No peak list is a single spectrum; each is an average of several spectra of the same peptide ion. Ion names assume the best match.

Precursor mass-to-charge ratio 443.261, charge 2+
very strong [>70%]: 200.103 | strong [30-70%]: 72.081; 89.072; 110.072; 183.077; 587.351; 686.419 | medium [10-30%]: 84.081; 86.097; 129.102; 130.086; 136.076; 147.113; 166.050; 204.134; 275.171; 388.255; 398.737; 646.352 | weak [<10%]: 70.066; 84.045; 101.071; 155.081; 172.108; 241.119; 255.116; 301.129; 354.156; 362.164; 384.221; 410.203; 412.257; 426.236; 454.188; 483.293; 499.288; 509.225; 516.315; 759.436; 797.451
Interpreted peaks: 147.113: y1 +K; 204.134: y2 +G; 275.171: y3 +A; 388.255: y4 +I; 516.315: y5 +Q; 587.351: y6 +A; 686.419: y7 +V; 200.103: b2 +AQ; 129.102: y1-18; 130.086: y1-17; 499.288: y5-17; 797.451: y8-17; 183.077: b2-17; 172.108: a2; 384.221: int(AQIA); 412.257: int(VAQI); 72.081: imm. V; 84.045: imm. Q-17; 84.081: imm. K-17; 86.097: imm. L/I; 101.071: imm. Q
Best candidate: AQVAQIAGK
Chance of being right: 99%
PTMs: none
Calculated mass: 884.5080 Da
Taxon: Escherichia coli
Order not fixed by the main ion series: A1-Q2

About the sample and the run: Sample: Escherichia coli. The technique used to fragment the peptides was HCD.